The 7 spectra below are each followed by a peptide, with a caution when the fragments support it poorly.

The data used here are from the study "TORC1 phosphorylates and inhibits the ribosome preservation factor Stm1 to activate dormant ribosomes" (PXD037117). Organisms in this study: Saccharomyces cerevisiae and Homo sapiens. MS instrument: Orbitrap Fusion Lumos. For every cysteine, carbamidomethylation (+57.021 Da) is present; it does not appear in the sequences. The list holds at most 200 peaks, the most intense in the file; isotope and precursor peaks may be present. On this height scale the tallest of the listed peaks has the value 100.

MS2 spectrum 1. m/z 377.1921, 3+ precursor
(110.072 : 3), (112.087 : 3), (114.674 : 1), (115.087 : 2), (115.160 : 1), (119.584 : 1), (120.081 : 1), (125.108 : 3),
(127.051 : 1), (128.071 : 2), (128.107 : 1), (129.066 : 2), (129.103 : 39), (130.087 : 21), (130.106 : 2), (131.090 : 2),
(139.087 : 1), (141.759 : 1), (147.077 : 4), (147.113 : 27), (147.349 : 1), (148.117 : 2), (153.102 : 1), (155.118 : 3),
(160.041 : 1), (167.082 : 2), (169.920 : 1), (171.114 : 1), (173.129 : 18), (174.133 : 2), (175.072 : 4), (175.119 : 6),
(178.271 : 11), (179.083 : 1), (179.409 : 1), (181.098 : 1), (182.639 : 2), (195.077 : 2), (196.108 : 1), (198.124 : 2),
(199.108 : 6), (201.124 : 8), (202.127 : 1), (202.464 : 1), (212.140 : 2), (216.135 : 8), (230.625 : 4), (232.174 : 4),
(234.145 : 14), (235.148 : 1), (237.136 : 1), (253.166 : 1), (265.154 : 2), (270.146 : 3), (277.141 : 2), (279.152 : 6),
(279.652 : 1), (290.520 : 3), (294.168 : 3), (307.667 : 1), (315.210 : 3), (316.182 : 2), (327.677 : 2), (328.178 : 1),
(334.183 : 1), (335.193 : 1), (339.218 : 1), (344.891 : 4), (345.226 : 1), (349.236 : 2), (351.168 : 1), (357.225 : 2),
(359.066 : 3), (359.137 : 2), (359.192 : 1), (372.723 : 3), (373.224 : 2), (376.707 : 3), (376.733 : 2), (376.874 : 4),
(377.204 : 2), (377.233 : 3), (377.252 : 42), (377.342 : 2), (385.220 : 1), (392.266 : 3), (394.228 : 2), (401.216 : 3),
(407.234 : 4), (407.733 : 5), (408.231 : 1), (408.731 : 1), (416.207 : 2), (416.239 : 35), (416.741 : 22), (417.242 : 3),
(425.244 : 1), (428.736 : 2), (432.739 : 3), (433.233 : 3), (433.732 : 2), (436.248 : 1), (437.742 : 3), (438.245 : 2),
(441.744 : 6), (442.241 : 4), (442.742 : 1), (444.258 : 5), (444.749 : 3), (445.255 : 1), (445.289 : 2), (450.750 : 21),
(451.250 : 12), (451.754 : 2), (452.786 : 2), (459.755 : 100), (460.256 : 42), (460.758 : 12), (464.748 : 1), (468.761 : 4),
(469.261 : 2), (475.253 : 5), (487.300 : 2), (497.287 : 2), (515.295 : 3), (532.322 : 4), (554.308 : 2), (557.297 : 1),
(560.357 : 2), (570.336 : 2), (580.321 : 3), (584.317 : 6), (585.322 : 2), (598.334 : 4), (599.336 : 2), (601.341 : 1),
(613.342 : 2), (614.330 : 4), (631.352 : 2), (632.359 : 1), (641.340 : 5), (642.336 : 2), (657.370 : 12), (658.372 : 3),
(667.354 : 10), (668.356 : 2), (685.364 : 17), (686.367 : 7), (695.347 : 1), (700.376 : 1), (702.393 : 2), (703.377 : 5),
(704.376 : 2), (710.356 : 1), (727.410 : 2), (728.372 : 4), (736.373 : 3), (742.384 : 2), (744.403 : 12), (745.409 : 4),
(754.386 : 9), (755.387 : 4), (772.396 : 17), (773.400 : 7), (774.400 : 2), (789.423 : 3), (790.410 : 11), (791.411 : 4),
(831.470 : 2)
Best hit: LSSLRAS[+79.9663]TSK - good, 95%
Fragment assignments: 112.087 is imm. R-NH3; 129.103 is y1-H2O; 130.087 is y1-NH3; 130.106 is y1-H2O isotope; 131.090 is y1-NH3 isotope; 147.077 is internal-SS-CO; 147.113 is y1; 148.117 is y1 isotope; 173.129 is a2; 174.133 is a2 isotope; 175.072 is internal-SS; 201.124 is b2; 202.127 is b2 isotope; 216.135 is y2-H2O; 234.145 is y2; 235.148 is y2 isotope; 270.146 is b3-H2O; 316.182 is y6-H3PO4++; 335.193 is y3; 339.218 is internal-SLR-H2O; 357.225 is internal-SLR; 372.723 is y7-H3PO4++; 373.224 is y7-H3PO4++ isotope; 416.239 is y8-H3PO4++; 416.741 is y8-H3PO4++ isotope; 417.242 is y8-H3PO4++ 2nd isotope; 444.258 is internal-SSLR; 445.255 is internal-SSLR isotope; 459.755 is y9-H3PO4++; 460.256 is y9-H3PO4++ isotope; 460.758 is y9-H3PO4++ 2nd isotope; 475.253 is y5-H3PO4; 631.352 is y6-H3PO4; 632.359 is y6-H3PO4 isotope; 831.470 is y8-H3PO4

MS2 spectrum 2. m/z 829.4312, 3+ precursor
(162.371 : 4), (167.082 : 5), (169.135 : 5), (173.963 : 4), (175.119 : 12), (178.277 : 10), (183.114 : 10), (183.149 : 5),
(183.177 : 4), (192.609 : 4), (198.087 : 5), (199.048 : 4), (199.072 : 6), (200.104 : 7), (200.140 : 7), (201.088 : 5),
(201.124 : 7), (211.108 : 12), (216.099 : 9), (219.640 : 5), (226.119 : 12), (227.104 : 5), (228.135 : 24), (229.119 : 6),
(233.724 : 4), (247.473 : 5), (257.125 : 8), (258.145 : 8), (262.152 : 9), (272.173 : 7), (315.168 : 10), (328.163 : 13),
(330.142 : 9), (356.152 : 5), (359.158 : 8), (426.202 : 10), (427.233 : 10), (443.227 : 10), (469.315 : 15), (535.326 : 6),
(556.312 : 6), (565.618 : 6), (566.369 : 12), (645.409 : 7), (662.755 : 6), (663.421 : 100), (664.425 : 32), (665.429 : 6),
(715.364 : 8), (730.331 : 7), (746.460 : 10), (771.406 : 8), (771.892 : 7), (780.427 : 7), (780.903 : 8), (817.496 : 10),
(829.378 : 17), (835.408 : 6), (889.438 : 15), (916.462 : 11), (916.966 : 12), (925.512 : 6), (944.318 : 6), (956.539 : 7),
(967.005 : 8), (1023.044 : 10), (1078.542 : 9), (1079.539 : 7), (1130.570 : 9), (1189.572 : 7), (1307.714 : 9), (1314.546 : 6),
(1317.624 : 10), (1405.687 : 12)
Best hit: INSQLVAQQVAQQYAT[+79.9663]PPPPKK - firm, 98%
Fragment assignments: 198.087 is internal-SQ-H2O; 200.104 is internal-AQ; 200.140 is a2; 211.108 is b2-NH3; 216.099 is internal-SQ; 228.135 is b2; 257.125 is internal-QQ; 315.168 is b3; 328.163 is internal-AQQ; 330.142 is internal-NSQ; 426.202 is b4-NH3; 427.233 is internal-VAQQ; 443.227 is b4; 469.315 is y4; 556.312 is b5; 566.369 is y5; 663.421 is y6; 664.425 is y6 isotope; 665.429 is y6 2nd isotope; 746.460 is y7-H3PO4; 817.496 is y8-H3PO4; 916.462 is y16++; 916.966 is y16++ isotope; 1078.542 is y9; 1079.539 is y9 isotope; 1189.572 is y10-NH3; 1307.714 is y12-H3PO4; 1317.624 is y11-NH3; 1405.687 is y12

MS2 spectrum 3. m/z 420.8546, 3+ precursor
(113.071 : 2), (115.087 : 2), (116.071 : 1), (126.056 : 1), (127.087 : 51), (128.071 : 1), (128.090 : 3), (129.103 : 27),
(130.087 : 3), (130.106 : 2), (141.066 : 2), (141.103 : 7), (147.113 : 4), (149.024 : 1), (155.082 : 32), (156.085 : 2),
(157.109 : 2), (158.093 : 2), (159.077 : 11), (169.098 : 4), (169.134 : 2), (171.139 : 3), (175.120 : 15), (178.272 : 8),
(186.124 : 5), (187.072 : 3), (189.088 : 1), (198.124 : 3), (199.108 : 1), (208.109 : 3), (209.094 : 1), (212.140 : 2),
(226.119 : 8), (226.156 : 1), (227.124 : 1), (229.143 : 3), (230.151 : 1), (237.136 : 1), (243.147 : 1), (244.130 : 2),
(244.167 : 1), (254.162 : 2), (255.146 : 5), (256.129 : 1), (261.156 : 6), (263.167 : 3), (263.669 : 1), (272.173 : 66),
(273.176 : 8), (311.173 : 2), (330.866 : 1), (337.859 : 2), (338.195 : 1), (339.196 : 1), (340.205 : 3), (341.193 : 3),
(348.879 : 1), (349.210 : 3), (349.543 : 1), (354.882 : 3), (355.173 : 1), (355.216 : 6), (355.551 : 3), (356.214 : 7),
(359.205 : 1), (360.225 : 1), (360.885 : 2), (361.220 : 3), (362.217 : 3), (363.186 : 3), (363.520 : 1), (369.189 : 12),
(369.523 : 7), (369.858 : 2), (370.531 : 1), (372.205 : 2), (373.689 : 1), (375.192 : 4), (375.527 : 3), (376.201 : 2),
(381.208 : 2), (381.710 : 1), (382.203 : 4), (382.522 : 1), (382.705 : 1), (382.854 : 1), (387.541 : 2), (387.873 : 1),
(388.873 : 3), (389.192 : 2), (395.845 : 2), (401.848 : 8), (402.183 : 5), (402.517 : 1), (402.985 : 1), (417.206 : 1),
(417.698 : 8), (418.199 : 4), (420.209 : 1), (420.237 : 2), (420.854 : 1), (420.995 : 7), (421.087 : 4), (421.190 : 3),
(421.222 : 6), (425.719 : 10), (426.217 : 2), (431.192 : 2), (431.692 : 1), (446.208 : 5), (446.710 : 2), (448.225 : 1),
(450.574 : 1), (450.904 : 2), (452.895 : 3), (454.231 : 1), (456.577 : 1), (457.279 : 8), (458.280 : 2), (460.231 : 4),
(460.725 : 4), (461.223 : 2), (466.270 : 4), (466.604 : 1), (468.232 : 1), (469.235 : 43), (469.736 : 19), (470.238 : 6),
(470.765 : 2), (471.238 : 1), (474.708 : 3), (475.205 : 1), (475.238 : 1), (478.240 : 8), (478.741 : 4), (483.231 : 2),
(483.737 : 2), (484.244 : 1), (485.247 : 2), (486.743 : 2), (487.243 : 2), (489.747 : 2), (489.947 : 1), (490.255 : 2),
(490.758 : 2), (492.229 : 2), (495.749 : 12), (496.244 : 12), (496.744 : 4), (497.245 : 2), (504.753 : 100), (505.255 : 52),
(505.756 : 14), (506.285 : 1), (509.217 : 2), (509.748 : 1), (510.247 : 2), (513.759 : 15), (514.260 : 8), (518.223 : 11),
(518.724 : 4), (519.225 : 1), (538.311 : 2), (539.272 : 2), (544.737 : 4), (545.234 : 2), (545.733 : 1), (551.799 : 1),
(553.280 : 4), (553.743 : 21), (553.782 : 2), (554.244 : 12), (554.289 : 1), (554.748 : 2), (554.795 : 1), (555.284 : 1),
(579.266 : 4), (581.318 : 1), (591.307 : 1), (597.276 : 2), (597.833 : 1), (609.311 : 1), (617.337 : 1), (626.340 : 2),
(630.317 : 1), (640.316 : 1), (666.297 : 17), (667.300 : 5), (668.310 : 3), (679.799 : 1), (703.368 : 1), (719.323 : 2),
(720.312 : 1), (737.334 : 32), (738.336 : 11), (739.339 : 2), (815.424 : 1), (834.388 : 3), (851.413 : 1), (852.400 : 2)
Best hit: GPASSHRES[+79.9663]PR - firm, 99%
Fragment assignments: 127.087 is a2; 128.090 is a2 isotope; 141.066 is internal-AS-H2O; 141.103 is internal-PA-CO; 155.082 is b2; 156.085 is b2 isotope; 157.109 is y1-H2O; 158.093 is y1-NH3; 159.077 is internal-AS; 169.098 is internal-PA; 175.120 is y1; 198.124 is a3; 208.109 is b3-H2O; 226.119 is b3; 227.124 is b3 isotope; 254.162 is y2-H2O; 255.146 is y2-NH3; 256.129 is internal-PAS; 272.173 is y2; 273.176 is y2 isotope; 341.193 is y3-H3PO4; 382.203 is y6-H3PO4++; 382.705 is y6-H3PO4++ isotope; 401.848 is y10+++; 402.183 is y10+++ isotope; 402.517 is y10+++ 2nd isotope; 420.854 is precursor+++; 425.719 is y7-H3PO4++; 426.217 is y7-H3PO4++ isotope; 431.192 is y6++; 431.692 is y6++ isotope; 446.208 is b9-H3PO4++; 446.710 is b9-H3PO4++ isotope; 468.232 is internal-SSHR; 469.235 is y8-H3PO4++; 469.736 is y8-H3PO4++ isotope; 470.238 is y8-H3PO4++ 2nd isotope; 474.708 is y7++; 475.205 is y7++ isotope; 504.753 is y9-H3PO4++; 505.255 is y9-H3PO4++ isotope; 505.756 is y9-H3PO4++ 2nd isotope; 509.217 is y8-H2O++; 510.247 is internal-SHRE; 518.223 is y8++; 518.724 is y8++ isotope; 519.225 is y8++ 2nd isotope; 544.737 is y9-H2O++; 545.234 is y9-H2O++ isotope; 545.733 is y9-H2O++ 2nd isotope; 553.280 is y10-H3PO4++; 553.743 is y9++; 553.782 is y10-H3PO4++ isotope; 554.244 is y9++ isotope; 554.289 is y10-H3PO4++ 2nd isotope; 554.748 is y9++ 2nd isotope; 554.795 is y10-H3PO4++ 3rd isotope; 626.340 is y5-H3PO4

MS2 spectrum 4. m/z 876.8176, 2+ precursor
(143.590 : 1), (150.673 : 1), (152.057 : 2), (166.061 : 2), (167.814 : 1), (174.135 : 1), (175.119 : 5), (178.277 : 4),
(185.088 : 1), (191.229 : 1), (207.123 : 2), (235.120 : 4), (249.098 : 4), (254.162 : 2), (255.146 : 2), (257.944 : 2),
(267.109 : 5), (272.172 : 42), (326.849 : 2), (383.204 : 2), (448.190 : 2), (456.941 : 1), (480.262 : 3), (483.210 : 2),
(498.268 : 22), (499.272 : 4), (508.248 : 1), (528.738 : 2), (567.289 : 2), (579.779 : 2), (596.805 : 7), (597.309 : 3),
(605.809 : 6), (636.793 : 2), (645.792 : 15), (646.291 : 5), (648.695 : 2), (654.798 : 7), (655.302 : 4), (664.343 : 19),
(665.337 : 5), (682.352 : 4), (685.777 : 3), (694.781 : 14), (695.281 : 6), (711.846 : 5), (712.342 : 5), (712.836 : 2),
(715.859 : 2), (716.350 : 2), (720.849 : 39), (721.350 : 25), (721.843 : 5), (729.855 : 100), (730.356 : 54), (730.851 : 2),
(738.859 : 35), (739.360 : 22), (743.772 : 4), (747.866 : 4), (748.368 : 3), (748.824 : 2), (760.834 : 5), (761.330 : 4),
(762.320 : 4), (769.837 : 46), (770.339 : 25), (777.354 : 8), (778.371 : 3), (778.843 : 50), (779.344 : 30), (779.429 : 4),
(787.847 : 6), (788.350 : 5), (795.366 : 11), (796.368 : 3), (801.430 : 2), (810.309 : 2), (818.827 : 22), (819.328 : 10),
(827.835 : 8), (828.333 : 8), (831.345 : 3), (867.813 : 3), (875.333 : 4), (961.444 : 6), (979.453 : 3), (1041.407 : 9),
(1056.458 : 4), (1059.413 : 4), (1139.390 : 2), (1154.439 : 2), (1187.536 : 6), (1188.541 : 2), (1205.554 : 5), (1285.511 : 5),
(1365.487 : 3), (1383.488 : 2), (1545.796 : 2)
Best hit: EHPHS[+79.9663]RS[+79.9663]PS[+79.9663]PEPR - firm, 99%
Fragment assignments: 175.119 is y1; 249.098 is b2-H2O; 254.162 is y2-H2O; 255.146 is y2-NH3; 267.109 is b2; 272.172 is y2; 383.204 is y3-H2O; 480.262 is y4-H2O; 483.210 is b4-H2O; 498.268 is y4; 499.272 is y4 isotope; 567.289 is y5-H3PO4; 664.343 is y6-H3PO4; 665.337 is y6-H3PO4 isotope; 694.781 is y11-H3PO4++; 695.281 is y11-H3PO4++ isotope; 743.772 is y11++; 762.320 is y6; 827.835 is precursor-H3PO4++; 828.333 is precursor-H3PO4++ isotope; 831.345 is y7-H3PO4; 867.813 is precursor-H2O++; 1154.439 is y9-H3PO4; 1383.488 is b11-H3PO4

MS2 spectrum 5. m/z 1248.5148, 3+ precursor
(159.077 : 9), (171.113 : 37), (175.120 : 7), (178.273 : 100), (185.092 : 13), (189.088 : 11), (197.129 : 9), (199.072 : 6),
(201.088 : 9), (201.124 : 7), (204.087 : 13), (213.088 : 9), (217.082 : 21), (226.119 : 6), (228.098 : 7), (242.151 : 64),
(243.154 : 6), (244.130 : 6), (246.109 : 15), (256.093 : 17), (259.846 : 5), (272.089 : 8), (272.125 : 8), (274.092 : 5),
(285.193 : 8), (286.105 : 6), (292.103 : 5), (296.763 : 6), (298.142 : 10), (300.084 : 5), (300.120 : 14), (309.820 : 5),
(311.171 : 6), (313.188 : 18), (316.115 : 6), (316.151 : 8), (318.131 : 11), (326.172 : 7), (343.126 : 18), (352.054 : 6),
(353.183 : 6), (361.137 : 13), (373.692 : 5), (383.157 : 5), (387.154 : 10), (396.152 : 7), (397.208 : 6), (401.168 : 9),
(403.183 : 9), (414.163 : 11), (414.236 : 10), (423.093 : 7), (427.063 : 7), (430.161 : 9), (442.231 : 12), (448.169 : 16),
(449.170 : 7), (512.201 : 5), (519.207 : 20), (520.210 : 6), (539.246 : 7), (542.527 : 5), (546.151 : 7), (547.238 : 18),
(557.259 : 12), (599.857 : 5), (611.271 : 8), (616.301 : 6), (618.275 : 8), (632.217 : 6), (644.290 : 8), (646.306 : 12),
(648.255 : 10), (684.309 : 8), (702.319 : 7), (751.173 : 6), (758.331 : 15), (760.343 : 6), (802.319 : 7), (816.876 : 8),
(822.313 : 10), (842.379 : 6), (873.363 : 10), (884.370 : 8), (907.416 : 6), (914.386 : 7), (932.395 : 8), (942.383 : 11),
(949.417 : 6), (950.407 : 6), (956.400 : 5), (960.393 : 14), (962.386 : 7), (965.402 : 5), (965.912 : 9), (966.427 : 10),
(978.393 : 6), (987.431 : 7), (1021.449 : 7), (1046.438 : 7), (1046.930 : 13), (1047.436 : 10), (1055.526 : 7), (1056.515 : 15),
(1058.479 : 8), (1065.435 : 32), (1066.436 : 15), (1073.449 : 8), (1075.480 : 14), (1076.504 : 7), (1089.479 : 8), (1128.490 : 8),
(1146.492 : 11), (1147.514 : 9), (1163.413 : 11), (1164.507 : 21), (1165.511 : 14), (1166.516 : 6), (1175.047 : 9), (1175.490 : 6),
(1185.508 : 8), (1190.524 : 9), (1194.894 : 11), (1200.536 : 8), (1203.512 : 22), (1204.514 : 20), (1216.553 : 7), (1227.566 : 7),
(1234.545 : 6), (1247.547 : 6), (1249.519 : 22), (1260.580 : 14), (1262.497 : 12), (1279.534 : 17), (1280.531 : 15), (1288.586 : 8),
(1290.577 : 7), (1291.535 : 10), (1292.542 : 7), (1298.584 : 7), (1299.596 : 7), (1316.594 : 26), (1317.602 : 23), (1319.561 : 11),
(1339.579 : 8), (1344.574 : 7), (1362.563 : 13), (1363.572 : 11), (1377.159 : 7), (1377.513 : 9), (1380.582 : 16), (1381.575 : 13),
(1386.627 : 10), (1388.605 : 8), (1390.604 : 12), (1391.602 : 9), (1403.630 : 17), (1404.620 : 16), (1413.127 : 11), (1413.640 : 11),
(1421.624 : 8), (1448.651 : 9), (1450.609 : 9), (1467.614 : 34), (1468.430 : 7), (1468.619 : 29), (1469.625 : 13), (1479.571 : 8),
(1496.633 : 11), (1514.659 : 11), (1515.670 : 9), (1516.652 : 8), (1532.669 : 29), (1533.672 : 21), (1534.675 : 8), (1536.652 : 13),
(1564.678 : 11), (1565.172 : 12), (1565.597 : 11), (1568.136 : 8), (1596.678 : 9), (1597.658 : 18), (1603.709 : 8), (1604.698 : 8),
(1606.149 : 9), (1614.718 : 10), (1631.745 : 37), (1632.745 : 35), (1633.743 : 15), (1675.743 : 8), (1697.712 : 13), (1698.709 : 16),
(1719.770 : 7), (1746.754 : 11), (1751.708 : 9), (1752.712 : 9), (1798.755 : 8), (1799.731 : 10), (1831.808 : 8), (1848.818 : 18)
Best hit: GLAAEDSGGDSKDLSEVSETTESTDVKDSSEASDS[+79.9663]AS - fair, 75%; or GLAAEDSGGDSKDLSEVSETTESTDVKDSSEAS[+79.9663]DSAS - speculative, 15%
Fragment assignments for the first candidate: 159.077 is y2-H2O; 171.113 is b2; 189.088 is internal-ST; 199.072 is internal-SE-H2O; 201.088 is internal-AE; 201.124 is internal-LS; 217.082 is internal-SE; 242.151 is b3; 243.154 is b3 isotope; 244.130 is internal-KD; 246.109 is y3-H3PO4; 272.125 is internal-AAE; 285.193 is a4; 298.142 is internal-DLS-H2O; 300.120 is internal-SET-H2O; 313.188 is b4; 316.115 is internal-AED; 316.151 is internal-DLS; 318.131 is internal-SET; 361.137 is y4-H3PO4; 387.154 is internal-AAED; 403.183 is internal-SEVS; 414.236 is a5; 442.231 is b5; 448.169 is y5-H3PO4; 449.170 is y5-H3PO4 isotope; 519.207 is y6-H3PO4; 520.210 is y6-H3PO4 isotope; 539.246 is b6-H2O; 546.151 is y5; 557.259 is b6; 616.301 is a7; 644.290 is b7; 648.255 is y7-H3PO4; 702.319 is b15++; 758.331 is b9; 822.313 is y9-H3PO4; 873.363 is b10; 932.395 is a11; 942.383 is b11-H2O; 960.393 is b11; 966.427 is b20-NH3++; 1065.435 is y11-H3PO4; 1066.436 is y11-H3PO4 isotope; 1163.413 is y11; 1164.507 is y12-H3PO4; 1165.511 is y12-H3PO4 isotope; 1166.516 is y12-H3PO4 2nd isotope; 1185.508 is b13-H2O; 1203.512 is b13; 1204.514 is b13 isotope; 1262.497 is y12; 1279.534 is y13-H3PO4; 1280.531 is y13-H3PO4 isotope; 1298.584 is b14-H2O; 1299.596 is b14-H2O isotope; 1316.594 is b14; 1317.602 is b14 isotope; 1377.513 is y13; 1380.582 is y14-H3PO4; 1381.575 is y14-H3PO4 isotope; 1403.630 is b15; 1404.620 is b15 isotope; 1467.614 is y15-H3PO4; 1468.619 is y15-H3PO4 isotope; 1469.625 is y15-H3PO4 2nd isotope; 1514.659 is b16-H2O; 1515.670 is b16-H2O isotope; 1516.652 is b16-H2O 2nd isotope; 1532.669 is b16; 1533.672 is b16 isotope; 1534.675 is b16 2nd isotope; 1565.597 is y15; 1614.718 is b17-NH3; 1631.745 is b17; 1632.745 is b17 isotope; 1633.743 is b17 2nd isotope; 1697.712 is y17-H3PO4; 1698.709 is y17-H3PO4 isotope; 1751.708 is y34++; 1798.755 is y18-H3PO4; 1799.731 is y18-H3PO4 isotope

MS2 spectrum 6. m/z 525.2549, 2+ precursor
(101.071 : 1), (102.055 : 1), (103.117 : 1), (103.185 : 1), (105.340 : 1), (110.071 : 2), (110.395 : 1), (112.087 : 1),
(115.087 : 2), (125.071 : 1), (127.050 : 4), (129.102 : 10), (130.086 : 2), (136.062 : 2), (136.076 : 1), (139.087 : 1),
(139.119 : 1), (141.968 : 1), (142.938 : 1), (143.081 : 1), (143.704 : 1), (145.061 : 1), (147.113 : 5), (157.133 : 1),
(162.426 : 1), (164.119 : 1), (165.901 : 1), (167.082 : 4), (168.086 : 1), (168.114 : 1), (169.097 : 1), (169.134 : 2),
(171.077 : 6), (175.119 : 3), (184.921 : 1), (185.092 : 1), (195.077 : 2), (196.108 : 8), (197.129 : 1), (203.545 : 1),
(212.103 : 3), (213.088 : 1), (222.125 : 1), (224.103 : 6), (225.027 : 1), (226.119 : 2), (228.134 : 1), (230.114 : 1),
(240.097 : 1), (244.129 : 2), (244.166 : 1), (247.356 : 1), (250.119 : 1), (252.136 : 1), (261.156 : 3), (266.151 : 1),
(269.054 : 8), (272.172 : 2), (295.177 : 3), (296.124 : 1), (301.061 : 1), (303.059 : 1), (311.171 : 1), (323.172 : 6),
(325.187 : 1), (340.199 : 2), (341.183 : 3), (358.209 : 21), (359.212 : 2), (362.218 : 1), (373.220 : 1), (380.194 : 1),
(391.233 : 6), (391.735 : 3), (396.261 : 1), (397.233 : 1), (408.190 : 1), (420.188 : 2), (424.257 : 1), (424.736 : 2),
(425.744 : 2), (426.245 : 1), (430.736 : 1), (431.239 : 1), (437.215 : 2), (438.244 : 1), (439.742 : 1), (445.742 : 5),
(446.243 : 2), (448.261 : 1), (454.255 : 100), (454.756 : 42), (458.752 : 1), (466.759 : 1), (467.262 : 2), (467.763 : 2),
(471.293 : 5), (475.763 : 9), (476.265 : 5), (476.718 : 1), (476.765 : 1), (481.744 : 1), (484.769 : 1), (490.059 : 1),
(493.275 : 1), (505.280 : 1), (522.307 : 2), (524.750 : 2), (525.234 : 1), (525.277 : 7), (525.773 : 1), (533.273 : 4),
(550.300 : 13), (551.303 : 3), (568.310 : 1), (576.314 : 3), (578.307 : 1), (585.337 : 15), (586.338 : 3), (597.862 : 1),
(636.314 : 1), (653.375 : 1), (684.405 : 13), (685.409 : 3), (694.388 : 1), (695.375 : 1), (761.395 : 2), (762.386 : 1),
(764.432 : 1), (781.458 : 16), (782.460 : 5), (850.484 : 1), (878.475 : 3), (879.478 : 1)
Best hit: TS[+79.9663]PVNLPNK - firm, 98%
Fragment assignments: 129.102 is y1-H2O; 130.086 is y1-NH3; 147.113 is y1; 169.134 is internal-PV-CO; 171.077 is b2-H3PO4; 197.129 is internal-PV; 212.103 is internal-PN; 228.134 is internal-NL; 244.129 is y2-NH3; 261.156 is y2; 269.054 is b2; 311.171 is internal-PVN; 325.187 is internal-NLP; 340.199 is y3-H2O; 341.183 is y3-NH3; 358.209 is y3; 359.212 is y3 isotope; 391.233 is y7++; 391.735 is y7++ isotope; 424.257 is internal-PVNL; 425.744 is y8-H3PO4++; 426.245 is y8-H3PO4++ isotope; 471.293 is y4; 568.310 is y5-NH3; 585.337 is y5; 586.338 is y5 isotope; 684.405 is y6; 685.409 is y6 isotope; 764.432 is y7-NH3; 781.458 is y7; 782.460 is y7 isotope; 850.484 is y8-H3PO4

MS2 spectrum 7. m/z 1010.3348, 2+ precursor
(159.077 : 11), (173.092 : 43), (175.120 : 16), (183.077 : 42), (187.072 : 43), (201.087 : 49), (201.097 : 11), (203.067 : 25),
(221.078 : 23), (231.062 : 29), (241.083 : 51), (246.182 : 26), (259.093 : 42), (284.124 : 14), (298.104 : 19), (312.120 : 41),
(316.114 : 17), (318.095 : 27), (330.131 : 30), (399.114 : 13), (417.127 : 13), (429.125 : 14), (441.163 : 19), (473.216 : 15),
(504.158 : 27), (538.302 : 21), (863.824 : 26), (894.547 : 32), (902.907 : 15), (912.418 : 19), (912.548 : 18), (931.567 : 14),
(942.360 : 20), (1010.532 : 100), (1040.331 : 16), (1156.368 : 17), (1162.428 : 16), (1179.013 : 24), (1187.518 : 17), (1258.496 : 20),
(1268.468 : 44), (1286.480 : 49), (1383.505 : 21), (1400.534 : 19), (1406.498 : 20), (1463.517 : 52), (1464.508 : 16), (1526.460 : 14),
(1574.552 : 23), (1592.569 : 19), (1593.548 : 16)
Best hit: unidentified